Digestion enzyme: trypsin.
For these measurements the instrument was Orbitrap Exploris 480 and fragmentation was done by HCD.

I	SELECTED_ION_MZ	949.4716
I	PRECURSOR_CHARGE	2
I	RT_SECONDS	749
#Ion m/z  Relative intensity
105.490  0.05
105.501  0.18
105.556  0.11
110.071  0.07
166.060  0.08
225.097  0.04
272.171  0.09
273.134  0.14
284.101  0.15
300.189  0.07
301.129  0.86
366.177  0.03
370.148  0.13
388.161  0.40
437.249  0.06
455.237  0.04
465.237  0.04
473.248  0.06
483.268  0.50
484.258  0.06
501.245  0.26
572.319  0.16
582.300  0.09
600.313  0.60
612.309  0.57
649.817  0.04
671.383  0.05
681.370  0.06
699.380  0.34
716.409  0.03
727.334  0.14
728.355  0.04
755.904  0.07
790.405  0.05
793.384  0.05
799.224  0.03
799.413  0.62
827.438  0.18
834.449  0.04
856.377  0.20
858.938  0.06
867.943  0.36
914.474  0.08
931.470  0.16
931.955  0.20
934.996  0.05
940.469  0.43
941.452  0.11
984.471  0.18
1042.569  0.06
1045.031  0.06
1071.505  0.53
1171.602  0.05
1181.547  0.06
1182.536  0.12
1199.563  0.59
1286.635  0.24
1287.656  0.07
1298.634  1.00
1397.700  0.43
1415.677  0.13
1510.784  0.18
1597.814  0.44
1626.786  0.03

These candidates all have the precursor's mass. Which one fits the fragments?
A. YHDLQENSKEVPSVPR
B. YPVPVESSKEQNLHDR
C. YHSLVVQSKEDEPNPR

C

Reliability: confident
Peak identities: {"110.071": "immonium H", "225.097": "int HS", "272.171": "y2", "273.134": "a2", "300.189": "int SLV", "301.129": "b2", "370.148": "b3-H2O", "388.161": "b3", "437.249": "int HSLV", "473.248": "a4", "483.268": "y4", "501.245": "b4", "572.319": "a5", "582.300": "b5-H2O", "600.313": "b5", "612.309": "y5", "649.817": "y11²⁺", "671.383": "a6", "681.370": "b6-H2O", "699.380": "b6", "727.334": "y6", "790.405": "y14-H2O²⁺", "799.413": "y14²⁺", "827.438": "b7", "856.377": "y7", "858.938": "y15-H2O²⁺", "867.943": "y15²⁺", "914.474": "b8", "940.469": "prec-H2O²⁺", "984.471": "y8", "1042.569": "b9", "1071.505": "y9", "1171.602": "b10", "1181.547": "y10-H2O", "1182.536": "y10-NH3", "1199.563": "y10", "1286.635": "b11", "1298.634": "y11", "1397.700": "y12", "1415.677": "b12", "1510.784": "y13", "1597.814": "y14", "1626.786": "b14"}